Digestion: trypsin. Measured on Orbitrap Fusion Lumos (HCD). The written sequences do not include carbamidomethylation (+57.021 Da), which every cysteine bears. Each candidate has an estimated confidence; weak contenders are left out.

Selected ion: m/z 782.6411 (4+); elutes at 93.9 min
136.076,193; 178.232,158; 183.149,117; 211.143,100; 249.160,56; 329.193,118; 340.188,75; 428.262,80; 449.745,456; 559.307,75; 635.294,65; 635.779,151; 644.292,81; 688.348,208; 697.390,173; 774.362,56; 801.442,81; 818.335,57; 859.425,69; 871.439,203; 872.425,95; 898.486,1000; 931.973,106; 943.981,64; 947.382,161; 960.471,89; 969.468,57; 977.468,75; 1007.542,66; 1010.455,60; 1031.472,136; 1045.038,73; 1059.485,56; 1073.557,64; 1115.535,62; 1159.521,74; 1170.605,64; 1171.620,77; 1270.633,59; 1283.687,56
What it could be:
- GMTDQDGLEPIIDKPLDDYLPLEMVGPR (90%)
Modifications: none; Formula: C137H219N33O46S2; Mass error: +3.2 ppm; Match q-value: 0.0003; Precursor neutral mass: 3126.535 Da
Assigned peaks: 329.193 (y3) | 428.262 (y4) | 559.307 (y5) | 688.348 (y6) | 801.442 (y7) | 898.486 (y8) | 449.745 (y8²⁺) | 818.335 (b8) | 947.382 (b9) | 977.468 (b18²⁺) | 1115.535 (b20²⁺) | 183.149 (internal-PI-CO) | 211.143 (internal-PI) | 340.188 (internal-LEP) | 136.076 (Imm-Y)